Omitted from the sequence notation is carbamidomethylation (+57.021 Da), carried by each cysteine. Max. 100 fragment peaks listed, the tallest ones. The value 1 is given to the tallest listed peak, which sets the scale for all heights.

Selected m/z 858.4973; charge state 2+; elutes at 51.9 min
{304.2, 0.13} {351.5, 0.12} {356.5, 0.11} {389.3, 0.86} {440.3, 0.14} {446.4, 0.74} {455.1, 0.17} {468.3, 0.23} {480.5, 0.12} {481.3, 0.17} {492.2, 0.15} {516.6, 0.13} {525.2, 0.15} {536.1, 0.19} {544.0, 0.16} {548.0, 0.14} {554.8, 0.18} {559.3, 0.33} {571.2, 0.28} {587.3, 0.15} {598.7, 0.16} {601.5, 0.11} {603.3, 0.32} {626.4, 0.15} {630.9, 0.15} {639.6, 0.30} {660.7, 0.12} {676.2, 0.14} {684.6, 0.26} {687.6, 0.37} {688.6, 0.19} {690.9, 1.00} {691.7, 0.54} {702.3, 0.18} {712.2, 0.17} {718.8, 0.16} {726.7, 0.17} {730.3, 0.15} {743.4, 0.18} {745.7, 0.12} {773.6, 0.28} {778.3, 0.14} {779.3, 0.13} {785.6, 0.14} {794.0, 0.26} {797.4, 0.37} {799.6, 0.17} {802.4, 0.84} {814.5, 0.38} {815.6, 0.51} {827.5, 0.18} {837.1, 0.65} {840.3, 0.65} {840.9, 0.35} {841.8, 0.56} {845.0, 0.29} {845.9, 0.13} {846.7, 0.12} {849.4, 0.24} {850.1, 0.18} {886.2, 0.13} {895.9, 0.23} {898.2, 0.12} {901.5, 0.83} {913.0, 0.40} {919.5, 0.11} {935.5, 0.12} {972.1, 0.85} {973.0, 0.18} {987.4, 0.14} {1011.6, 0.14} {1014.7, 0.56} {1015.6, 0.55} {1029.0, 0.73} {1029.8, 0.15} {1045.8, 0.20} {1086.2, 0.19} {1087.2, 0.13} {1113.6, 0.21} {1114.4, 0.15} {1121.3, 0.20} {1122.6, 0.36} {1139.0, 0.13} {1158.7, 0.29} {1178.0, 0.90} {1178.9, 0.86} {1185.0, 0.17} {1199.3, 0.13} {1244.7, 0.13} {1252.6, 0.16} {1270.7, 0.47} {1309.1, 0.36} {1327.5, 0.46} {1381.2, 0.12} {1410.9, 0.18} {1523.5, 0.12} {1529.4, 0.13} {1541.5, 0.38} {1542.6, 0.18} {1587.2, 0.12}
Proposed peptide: TYAPVAVLVDQLGTIR
Assignment confidence: 0.90
Competing matches: n/a
Chemical formula: C78H130N20O23 | Calculated monoisotopic mass: 1714.9618 Da | Share of listed intensity explained: 31% | Bonds covered: 10 of 15 | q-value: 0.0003 | Order not shown by the fragments: T1-Y2, P4-A6, T14-R16
Interpreted peaks: 389.3 [y3], 446.4 [y4], 559.3 [y5], 603.3 [b6], 687.6 [y6], 688.6 [y6 13C], 690.9 [y13++], 702.3 [b7], 726.7 [y14++], 797.4 [b8-H2O], 802.4 [y7], 815.6 [b8], 849.4 [prec-H2O++], 901.5 [y8], 1011.6 [b10-H2O], 1014.7 [y9], 1113.6 [y10], 1252.6 [b12-H2O], 1270.7 [b12], 1410.9 [b14-H2O]

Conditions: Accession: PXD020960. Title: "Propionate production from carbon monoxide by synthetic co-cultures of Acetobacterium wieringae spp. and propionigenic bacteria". The study covers Acetobacterium wieringae and Anaerotignum neopropionicum DSM 3847. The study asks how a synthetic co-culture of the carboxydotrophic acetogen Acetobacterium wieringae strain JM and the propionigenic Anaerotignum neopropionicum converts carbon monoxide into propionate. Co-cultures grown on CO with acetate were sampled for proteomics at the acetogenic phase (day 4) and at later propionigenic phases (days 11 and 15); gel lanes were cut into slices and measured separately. Digestion protease: trypsin. Instrument: LTQ Orbitrap, CID. Fragment tolerance: 0.5 m/z.